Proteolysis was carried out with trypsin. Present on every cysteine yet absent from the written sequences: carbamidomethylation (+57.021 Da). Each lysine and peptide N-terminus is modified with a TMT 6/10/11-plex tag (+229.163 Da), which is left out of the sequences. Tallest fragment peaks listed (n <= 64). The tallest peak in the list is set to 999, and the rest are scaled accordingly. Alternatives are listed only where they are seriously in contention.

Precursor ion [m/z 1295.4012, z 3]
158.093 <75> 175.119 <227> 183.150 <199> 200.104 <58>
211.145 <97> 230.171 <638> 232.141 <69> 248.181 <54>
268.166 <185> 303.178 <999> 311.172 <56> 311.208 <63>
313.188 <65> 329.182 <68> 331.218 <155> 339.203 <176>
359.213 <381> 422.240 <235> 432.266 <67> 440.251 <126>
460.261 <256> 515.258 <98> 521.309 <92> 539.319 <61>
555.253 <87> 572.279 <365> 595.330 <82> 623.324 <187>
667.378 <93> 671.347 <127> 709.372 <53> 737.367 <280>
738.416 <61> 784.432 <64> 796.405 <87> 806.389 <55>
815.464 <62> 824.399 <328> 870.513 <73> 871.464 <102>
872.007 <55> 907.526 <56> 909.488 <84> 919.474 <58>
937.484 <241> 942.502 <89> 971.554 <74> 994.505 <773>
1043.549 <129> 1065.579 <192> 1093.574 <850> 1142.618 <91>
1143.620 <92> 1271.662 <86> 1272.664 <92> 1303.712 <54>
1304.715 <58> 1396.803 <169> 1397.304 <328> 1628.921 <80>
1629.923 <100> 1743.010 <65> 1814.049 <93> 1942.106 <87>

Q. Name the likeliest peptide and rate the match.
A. ETYNSLGVPIGATVQAIQAIKEVTASLVGPDAGR (very likely, 90%)

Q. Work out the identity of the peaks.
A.
ion	m/z
y(1)-NH3	158.093
y(1)	175.119
int. PI-CO	183.150
int. QA	200.104
int. PI	211.145
whole tag	230.171
y(2)	232.141
int. PIG	268.166
y(3)	303.178
int. TVQ-H2O	311.172
int. QAI	313.188
int. TVQ	329.182
a(1)	331.218
int. PIGA	339.203
b(1)	359.213
a(2)	432.266
int. PIGAT	440.251
b(2)	460.261
y(5)	515.258
int. PIGATV	539.319
y(6)-NH3	555.253
y(6)	572.279
a(3)	595.330
b(3)	623.324
y(7)	671.347
a(4)	709.372
b(4)	737.367
y(8)	784.432
a(5)	796.405
b(5)-H2O	806.389
b(5)	824.399
y(9)	871.464
a(6)	909.488
b(6)-H2O	919.474
b(6)	937.484
y(10)	942.502
b(7)	994.505
y(11)	1043.549
a(8)	1065.579
b(8)	1093.574
y(12)	1142.618
y(12) M+1	1143.620
y(13)	1271.662
y(13) M+1	1272.664
b(10)	1303.712
b(10) M+1	1304.715
y(14)	1628.921
y(14) M+1	1629.923

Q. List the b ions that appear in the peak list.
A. b1, b2, b3, b4, b5, b6, b7, b8 and b10.

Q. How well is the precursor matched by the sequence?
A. Since the calculated m/z is 1295.3893, the error works out to +9.2 ppm.

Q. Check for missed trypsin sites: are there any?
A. Total missed: 1 (after K21).

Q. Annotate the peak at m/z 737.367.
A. The peak at m/z 737.367 is the ion b(4), which here means the first 4 residues (ETYN), charge 1+.